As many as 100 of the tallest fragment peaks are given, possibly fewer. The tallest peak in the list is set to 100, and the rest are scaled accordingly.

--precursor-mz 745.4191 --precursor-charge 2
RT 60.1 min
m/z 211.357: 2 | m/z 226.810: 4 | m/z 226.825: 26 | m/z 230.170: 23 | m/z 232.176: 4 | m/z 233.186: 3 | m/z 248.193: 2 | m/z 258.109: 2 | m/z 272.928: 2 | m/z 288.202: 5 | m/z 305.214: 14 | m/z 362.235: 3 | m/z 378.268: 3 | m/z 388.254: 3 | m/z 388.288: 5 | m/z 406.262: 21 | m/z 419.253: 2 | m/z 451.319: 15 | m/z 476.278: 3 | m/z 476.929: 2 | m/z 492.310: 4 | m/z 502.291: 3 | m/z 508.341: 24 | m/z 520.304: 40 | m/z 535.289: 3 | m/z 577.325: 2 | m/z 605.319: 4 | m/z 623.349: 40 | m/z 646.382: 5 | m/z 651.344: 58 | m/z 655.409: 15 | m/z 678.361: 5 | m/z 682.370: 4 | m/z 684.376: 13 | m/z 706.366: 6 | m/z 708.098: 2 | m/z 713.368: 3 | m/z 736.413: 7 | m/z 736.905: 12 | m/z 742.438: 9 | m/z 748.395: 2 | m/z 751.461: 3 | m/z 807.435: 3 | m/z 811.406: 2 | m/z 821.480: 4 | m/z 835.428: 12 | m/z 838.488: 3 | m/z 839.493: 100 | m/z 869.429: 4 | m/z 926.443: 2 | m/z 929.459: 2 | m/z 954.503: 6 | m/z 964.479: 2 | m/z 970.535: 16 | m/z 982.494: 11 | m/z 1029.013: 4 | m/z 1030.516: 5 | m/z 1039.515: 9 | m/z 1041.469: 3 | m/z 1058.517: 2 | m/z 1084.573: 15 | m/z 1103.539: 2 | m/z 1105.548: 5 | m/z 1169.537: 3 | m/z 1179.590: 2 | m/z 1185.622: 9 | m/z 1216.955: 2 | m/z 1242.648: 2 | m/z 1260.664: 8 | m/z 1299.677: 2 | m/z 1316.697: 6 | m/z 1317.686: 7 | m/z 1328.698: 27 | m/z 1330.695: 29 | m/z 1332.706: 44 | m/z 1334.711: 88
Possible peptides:
- (+304.21)-TNMPSFGK(+304.21) (confidence 99%)
Calculated mass: 1488.8256 Da; Intensity explained: 52%; Cleavages seen: 7 of 7; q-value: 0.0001; Neutral mass: 1488.824 Da; Residues the ladder does not order: none
Fragment annotation: 451.319: y1 +K(+304.21); 508.341: y2 +G; 655.409: y3 +F; 742.438: y4 +S; 839.493: y5 +P; 970.535: y6 +M; 1084.573: y7 +N; 406.262: b1 +(+304.21)-T; 520.304: b2 +N; 651.344: b3 +M; 748.395: b4 +P; 835.428: b5 +S; 982.494: b6 +F; 1039.515: b7 +G; 821.480: y5-H2O; 502.291: b2-H2O; 964.479: b6-H2O; 378.268: a1; 492.310: a2; 623.349: a3; 807.435: a5; 954.503: a6; 736.413: precursor-H2O 2+; 736.905: precursor-NH3 2+; 305.214: intact tag

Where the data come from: Enzyme used for proteolysis: trypsin. Spectra from Orbitrap Fusion Lumos.